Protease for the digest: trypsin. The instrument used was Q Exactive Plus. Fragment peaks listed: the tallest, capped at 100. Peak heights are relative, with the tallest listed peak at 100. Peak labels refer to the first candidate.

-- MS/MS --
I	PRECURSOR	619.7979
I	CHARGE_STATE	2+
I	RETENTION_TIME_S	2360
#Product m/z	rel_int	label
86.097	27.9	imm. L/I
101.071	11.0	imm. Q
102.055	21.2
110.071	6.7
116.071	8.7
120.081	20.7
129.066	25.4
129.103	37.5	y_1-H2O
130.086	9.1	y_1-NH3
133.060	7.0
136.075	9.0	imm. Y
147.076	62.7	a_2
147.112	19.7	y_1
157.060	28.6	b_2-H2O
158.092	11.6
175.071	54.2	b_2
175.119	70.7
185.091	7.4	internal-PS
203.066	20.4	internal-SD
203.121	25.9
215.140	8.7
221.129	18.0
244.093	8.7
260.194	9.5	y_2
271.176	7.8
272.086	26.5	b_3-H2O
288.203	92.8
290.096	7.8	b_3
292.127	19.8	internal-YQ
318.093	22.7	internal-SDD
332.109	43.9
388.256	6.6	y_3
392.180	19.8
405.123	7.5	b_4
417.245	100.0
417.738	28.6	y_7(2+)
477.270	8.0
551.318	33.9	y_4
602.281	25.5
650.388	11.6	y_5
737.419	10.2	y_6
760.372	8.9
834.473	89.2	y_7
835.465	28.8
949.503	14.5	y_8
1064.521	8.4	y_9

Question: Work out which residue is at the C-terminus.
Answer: That is lysine (K).

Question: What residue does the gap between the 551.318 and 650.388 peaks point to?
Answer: Observed difference: 99.070. Matching residue: valine (V). Residue mass: 99.068.

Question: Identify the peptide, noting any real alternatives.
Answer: SSDDPSVYQLK (99%)